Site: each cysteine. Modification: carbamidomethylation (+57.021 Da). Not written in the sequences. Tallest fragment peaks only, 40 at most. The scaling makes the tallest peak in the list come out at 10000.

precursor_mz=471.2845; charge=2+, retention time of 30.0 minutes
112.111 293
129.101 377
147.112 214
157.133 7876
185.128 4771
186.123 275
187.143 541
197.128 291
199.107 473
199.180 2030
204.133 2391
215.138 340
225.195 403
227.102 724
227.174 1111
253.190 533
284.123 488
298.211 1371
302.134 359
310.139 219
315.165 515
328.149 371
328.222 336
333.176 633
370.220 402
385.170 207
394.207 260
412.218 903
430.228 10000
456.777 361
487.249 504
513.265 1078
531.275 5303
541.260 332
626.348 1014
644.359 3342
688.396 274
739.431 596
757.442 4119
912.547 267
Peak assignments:
y1	147.112
y2	204.133
y3	333.176
y4	430.228
y5	531.275
y6	644.359
y7	757.442
b2	185.128
b3	298.211
y1-H2O	129.101
y2-H2O	186.123
y3-H2O	315.165
y4-H2O	412.218
y5-H2O	513.265
y6-H2O	626.348
y7-H2O	739.431
y7-H2O(2+)	370.220
a2	157.133
internal LT-CO	187.143
internal LT-H2O	197.128
internal TP	199.107
internal LL-CO	199.180
internal LT	215.138
internal PE	227.102
internal LL	227.174
internal PEG	284.123
internal TPE-H2O	310.139
internal TPE	328.149
internal LLT	328.222
internal TPEG	385.170
Proposed sequence: ALLLTPEGK
P(correct): 0.99
Mods: none
Bond coverage: 7 of 8
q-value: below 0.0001
From protein: Short-chain dehydrogenase/reductase SDR (Fjoh_4190, A5FC70)
Protein's organism: Flavobacterium johnsoniae
Observed mass: 940.554 Da
Order not fixed by the main ion series: A1-L2

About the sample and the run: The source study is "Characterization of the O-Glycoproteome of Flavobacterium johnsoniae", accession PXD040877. This sample is of Flavobacterium johnsoniae UW101 origin. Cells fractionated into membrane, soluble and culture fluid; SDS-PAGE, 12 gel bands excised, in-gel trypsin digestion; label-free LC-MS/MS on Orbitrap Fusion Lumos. The digestion used trypsin. The spectra were recorded on Orbitrap Fusion Lumos.